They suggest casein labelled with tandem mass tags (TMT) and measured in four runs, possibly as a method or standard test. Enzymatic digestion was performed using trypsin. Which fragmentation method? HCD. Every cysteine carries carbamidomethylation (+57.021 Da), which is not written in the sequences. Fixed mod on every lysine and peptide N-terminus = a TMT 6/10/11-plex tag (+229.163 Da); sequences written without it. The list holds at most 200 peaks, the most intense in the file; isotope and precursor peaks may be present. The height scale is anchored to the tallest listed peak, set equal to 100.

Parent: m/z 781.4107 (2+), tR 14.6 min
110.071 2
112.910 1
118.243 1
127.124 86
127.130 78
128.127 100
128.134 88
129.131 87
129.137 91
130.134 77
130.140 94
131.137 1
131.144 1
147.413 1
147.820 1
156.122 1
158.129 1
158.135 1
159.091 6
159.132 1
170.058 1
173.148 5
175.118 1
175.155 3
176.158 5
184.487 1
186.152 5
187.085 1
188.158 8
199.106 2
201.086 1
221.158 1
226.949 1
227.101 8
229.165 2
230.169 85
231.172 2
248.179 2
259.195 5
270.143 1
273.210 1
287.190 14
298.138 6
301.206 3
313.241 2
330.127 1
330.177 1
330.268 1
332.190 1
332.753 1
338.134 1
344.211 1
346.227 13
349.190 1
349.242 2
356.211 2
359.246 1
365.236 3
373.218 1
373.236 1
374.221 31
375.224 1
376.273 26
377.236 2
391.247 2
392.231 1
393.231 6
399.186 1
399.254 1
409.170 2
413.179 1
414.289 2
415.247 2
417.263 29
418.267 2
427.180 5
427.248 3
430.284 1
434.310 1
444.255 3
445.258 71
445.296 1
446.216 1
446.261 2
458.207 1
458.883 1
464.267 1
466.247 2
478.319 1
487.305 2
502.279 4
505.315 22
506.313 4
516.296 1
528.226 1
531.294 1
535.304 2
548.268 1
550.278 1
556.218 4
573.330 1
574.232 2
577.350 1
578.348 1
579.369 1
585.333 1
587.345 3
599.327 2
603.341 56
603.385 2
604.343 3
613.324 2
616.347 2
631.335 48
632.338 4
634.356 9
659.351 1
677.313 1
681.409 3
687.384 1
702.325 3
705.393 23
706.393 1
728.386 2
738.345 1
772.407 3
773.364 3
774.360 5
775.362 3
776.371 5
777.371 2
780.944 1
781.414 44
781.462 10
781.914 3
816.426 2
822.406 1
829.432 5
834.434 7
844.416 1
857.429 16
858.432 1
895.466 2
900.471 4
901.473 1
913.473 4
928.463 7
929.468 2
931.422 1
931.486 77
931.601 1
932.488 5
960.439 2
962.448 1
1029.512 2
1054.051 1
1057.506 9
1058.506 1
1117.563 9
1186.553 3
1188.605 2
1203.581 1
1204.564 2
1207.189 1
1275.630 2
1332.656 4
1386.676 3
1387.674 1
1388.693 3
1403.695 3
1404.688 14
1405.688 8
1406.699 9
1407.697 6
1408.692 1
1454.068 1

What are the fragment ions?
m/z 128.127: tag reporter
m/z 130.140: tag reporter
m/z 129.137: tag reporter
m/z 128.134: tag reporter
m/z 129.131: tag reporter
m/z 127.124: tag reporter
m/z 230.169: cleaved tag
m/z 127.130: tag reporter
m/z 931.486: y6
m/z 130.134: tag reporter
m/z 445.258: b3
m/z 603.341: a4
m/z 631.335: b4
m/z 781.414: p++
m/z 374.221: b2
m/z 417.263: a3
m/z 376.273: y1
m/z 705.393: y4
m/z 505.315: y2
m/z 857.429: b6
m/z 287.190: b1
m/z 346.227: a2
m/z 1117.563: y7
m/z 1057.506: b8
m/z 634.356: y3
m/z 227.101: PE internal
m/z 834.434: y5
m/z 928.463: b7
m/z 159.091: imm W
m/z 298.138: PEA internal
m/z 932.488: y6 isotope
m/z 829.432: a6
m/z 259.195: a1
m/z 427.180: PEAE internal
m/z 913.473: y6-H2O
m/z 632.338: b4 isotope
m/z 506.313: y2 isotope
m/z 556.218: PEAEE internal
m/z 900.471: a7
m/z 781.914: p++ isotope
m/z 1186.553: b9
m/z 427.248: b3-H2O
m/z 772.407: p-H2O++
m/z 604.343: a4 isotope
m/z 816.426: y5-H2O
m/z 616.347: y3-H2O
m/z 231.172: cleaved tag isotope
m/z 446.261: b3 isotope
m/z 1188.605: y8
m/z 356.211: b2-H2O
m/z 728.386: b5
m/z 199.106: PE-CO internal
m/z 1029.512: a8
m/z 1275.630: y9
m/z 466.247: y6++
m/z 613.324: b4-H2O
m/z 929.468: b7 isotope
m/z 487.305: y2-H2O
m/z 418.267: a3 isotope
m/z 375.224: b2 isotope
m/z 550.278: y7-H2O++
m/z 330.127: EAE internal
m/z 359.246: y1-NH3
m/z 706.393: y4 isotope
m/z 131.144: tag reporter
m/z 131.137: tag reporter
m/z 858.432: b6 isotope
m/z 687.384: y4-H2O
m/z 1058.506: b8 isotope
m/z 901.473: a7 isotope
m/z 201.086: EA internal
m/z 413.179: WPE internal

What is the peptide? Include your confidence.
1. GSAWPEAEEK: secure

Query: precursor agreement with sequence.
m/z calculated: 781.4168. Resulting error: -7.8 ppm.